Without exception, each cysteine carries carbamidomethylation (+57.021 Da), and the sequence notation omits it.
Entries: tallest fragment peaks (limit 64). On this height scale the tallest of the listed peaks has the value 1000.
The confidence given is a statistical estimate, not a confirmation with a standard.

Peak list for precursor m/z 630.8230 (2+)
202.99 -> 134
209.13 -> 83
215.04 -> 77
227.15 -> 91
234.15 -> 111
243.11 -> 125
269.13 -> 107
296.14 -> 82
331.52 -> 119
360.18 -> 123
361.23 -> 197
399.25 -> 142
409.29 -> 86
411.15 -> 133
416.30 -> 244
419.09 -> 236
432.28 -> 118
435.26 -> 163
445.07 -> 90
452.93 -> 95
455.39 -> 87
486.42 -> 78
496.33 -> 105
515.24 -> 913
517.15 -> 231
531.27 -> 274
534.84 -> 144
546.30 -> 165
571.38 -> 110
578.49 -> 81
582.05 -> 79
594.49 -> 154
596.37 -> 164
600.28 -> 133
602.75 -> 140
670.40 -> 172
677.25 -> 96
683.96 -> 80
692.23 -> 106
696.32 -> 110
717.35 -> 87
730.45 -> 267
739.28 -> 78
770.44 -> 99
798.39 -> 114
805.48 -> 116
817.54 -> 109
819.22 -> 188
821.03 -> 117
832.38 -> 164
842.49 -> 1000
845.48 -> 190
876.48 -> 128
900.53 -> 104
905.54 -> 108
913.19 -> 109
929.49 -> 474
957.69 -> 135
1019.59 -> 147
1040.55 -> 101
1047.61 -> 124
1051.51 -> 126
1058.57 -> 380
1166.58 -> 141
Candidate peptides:
#1 AMESPLTDLQR (0.99)
Calculated monoisotopic mass: 1259.6180 Da; Precursor error: +10.7 ppm; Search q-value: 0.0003; Neutral mass: 1259.631 Da; Order taken from the database: A1-M2, P5-T7, L9-R11
Interpreted peaks: 416.30 is y3; 531.27 is y4; 842.49 is y7; 929.49 is y8; 1058.57 is y9; 202.99 is b2; 419.09 is b4; 730.45 is b7; 845.48 is b8; 399.25 is y3-NH3; 1040.55 is y9-H2O

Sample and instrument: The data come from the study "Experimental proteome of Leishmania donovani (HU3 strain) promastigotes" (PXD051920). In terms of species, the sample is from Leishmania donovani. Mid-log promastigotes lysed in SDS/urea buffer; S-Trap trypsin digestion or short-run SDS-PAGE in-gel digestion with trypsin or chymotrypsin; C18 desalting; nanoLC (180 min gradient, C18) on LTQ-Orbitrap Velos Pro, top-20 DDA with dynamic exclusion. Sample conditions: strain: HU3; material: promastigote cells; time: mid-logarithmic growth phase; medium: RPMI with 10% fetal bovine serum and hemin. Digestion was done with trypsin. Data acquired on LTQ Orbitrap Velos. The fragment scans are low resolution (about ±0.5 m/z).